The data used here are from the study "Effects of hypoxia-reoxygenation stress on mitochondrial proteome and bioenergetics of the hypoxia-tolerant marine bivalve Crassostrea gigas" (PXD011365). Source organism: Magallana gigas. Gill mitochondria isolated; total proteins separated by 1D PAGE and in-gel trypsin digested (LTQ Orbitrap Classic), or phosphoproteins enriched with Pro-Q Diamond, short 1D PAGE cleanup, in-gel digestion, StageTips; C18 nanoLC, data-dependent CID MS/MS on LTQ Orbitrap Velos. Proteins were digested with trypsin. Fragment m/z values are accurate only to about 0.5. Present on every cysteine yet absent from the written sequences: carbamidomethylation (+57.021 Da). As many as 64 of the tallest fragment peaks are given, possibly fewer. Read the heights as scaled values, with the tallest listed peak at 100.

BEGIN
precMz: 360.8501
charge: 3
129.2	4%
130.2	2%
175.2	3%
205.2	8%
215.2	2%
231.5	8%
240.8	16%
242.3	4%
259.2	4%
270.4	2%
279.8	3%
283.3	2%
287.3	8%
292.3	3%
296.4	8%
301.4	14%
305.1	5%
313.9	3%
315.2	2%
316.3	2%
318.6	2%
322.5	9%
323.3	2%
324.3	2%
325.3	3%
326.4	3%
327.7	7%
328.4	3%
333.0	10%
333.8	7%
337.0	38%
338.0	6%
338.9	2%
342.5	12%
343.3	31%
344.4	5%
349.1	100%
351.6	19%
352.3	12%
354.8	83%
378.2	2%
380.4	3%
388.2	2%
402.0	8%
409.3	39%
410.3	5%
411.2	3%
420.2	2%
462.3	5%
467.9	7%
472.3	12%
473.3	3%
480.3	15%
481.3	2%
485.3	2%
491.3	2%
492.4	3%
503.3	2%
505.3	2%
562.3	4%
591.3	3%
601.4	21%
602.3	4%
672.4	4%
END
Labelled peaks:
m/z 175.2: y1
m/z 409.3: y3
m/z 205.2: y3(2+)
m/z 480.3: y4
m/z 240.8: y4(2+)
m/z 242.3: b2
m/z 343.3: b3
m/z 472.3: b4
m/z 601.4: b5
m/z 301.4: b5(2+)
m/z 672.4: b6
m/z 337.0: b6(2+)
m/z 380.4: b7(2+)
m/z 325.3: b3-H2O
m/z 354.8: precursor-H2O(3+)
m/z 410.3: y3 isotope
m/z 473.3: b4 isotope
m/z 481.3: y4 isotope
m/z 602.3: b5 isotope
Suggested sequence: KITEEASM[Oxidation]R, 0.99
PTMs: oxidation on M8
Elemental formula: C43H77N13O17S
Monoisotopic mass: 1079.5281 Da
Precursor error: +0.3 ppm
Order not fixed by the main ion series: K1-I2